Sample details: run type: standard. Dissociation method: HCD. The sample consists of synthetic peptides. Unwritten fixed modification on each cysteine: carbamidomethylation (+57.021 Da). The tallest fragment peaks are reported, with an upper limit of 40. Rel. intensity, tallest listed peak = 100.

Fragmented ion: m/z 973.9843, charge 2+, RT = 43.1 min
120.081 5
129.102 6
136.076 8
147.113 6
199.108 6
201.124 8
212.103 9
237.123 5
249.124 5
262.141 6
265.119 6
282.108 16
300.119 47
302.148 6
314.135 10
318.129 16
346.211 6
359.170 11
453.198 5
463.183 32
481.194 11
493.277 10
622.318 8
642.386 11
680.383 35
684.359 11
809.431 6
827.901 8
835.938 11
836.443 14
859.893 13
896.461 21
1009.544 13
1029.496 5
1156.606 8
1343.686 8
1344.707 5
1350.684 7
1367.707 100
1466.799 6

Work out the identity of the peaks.
y12+ (1367.707), b3-H2O+ (300.119), y6+ (680.383), b4-H2O+ (463.183), y8+ (896.461), b3+ (318.129), y9+ (1009.544), y12++ (684.359), b4+ (481.194), internal PNF (359.170), internal SEP (314.135), internal PN (212.103), imm(Y) (136.076), y10+ (1156.606), b15-NH3++ (827.901), internal LS (201.124), y12-NH3+ (1350.684), internal TY (265.119), y7+ (809.431), a4+ (453.198), internal TY-CO (237.123), imm(F) (120.081)

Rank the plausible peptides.
DTTYVPNFLSEPGLHTR
Probability correct: 99%
Alternatives: -

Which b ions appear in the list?
b3 and b4.